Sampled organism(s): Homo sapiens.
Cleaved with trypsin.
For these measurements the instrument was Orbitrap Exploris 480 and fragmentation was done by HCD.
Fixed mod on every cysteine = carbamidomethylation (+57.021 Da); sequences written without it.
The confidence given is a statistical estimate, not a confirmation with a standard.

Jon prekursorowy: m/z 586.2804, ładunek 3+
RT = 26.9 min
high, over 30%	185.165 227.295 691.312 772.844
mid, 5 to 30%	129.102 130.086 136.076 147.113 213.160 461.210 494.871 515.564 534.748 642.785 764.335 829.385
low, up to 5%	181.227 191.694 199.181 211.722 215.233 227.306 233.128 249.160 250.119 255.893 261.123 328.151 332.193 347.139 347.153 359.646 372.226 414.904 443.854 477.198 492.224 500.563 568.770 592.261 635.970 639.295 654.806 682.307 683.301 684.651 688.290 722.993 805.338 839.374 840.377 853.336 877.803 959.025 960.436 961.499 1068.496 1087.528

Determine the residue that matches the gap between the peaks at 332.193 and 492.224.
That is a gap of 160.031, so it matches cysteine (C) with carbamidomethylation (residue mass 160.031).

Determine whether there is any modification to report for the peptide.
Negative.

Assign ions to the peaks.
147.113 [y1 +K], 332.193 [y3 +GQ], 492.224 [y4 +C], 639.295 [y5 +F], 1068.496 [y9], 534.748 [y9(2+)], 592.261 [y10(2+) +D], 642.785 [y11(2+) +T], 691.312 [y12(2+) +P], 461.210 [y12(3+)], 772.844 [y13(2+) +Y], 515.564 [y13(3+)], 829.385 [y14(2+) +I], 213.160 [b2 +VI], 129.102 [y1-H2O], 130.086 [y1-NH3], 682.307 [y12-H2O(2+)], 764.335 [y13-NH3(2+)], 185.165 [a2], 233.128 [int YP-CO], 261.123 [int YP], 477.198 [int YPTD], 136.076 [imm Y]

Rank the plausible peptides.
* VIYPTDSRGEFCGQK, firm